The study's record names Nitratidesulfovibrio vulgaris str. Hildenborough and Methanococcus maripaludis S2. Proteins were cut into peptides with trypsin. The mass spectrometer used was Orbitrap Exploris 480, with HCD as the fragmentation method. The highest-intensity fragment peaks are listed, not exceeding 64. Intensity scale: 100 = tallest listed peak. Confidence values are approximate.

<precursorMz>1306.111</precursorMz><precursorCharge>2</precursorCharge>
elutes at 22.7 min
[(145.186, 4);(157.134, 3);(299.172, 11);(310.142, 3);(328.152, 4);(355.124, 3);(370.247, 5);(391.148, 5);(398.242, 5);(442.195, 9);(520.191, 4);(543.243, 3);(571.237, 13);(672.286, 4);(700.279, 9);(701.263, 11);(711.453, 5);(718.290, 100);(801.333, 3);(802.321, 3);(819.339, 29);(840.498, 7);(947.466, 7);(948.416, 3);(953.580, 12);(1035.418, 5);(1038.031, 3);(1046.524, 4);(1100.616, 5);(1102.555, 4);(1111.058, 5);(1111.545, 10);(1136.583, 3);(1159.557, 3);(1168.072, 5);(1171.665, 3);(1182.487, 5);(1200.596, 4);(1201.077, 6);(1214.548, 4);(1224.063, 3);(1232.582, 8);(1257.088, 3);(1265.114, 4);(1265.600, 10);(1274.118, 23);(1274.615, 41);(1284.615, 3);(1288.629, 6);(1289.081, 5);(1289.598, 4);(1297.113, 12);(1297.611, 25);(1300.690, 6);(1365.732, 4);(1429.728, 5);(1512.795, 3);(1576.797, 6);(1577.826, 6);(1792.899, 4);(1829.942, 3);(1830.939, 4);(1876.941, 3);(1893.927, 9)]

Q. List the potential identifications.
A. ALNVGKKEIM[Oxidation]AEEFSETPTENEE - 0.99

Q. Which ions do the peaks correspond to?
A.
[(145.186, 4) ?;(157.134, 3) a2;(299.172, 11) b3;(310.142, 3) internal-ETP-H2O;(328.152, 4) internal-ETP;(355.124, 3) ?;(370.247, 5) a4;(391.148, 5) y3;(398.242, 5) b4;(442.195, 9) internal-PTEN;(520.191, 4) y4;(543.243, 3) ?;(571.237, 13) internal-PTENE;(672.286, 4) ?;(700.279, 9) y6-H2O;(701.263, 11) y6-NH3;(711.453, 5) b7;(718.290, 100) y6;(801.333, 3) y7-H2O;(802.321, 3) y7-NH3;(819.339, 29) y7;(840.498, 7) b8;(947.466, 7) b17++;(948.416, 3) ?;(953.580, 12) b9;(1035.418, 5) y9;(1038.031, 3) ?;(1046.524, 4) b19++;(1100.616, 5) b10;(1102.555, 4) ?;(1111.058, 5) b20++;(1111.545, 10) ?;(1136.583, 3) ?;(1159.557, 3) b21-NH3++;(1168.072, 5) b21++;(1171.665, 3) b11;(1182.487, 5) y10;(1200.596, 4) ?;(1201.077, 6) ?;(1214.548, 4) ?;(1224.063, 3) b22-NH3++;(1232.582, 8) b22++;(1257.088, 3) ?;(1265.114, 4) ?;(1265.600, 10) ?;(1274.118, 23) p-CH4SO++;(1274.615, 41) p-CH4SO++ iso1;(1284.615, 3) ?;(1288.629, 6) ?;(1289.081, 5) ?;(1289.598, 4) ?;(1297.113, 12) p-H2O++;(1297.611, 25) p-NH3++;(1300.690, 6) b12;(1365.732, 4) ?;(1429.728, 5) b13;(1512.795, 3) ?;(1576.797, 6) b14;(1577.826, 6) ?;(1792.899, 4) b16;(1829.942, 3) b17-CH4SO;(1830.939, 4) b17-CH4SO iso1;(1876.941, 3) ?;(1893.927, 9) b17]

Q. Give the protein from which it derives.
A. CBS domain-containing protein (MMP1016, Q6LYH5, Methanococcus maripaludis), residues 391 to 413.

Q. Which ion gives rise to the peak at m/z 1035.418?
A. The ion y9 accounts for m/z 1035.418: the last 9 residues (SETPTENEE), charge 1+.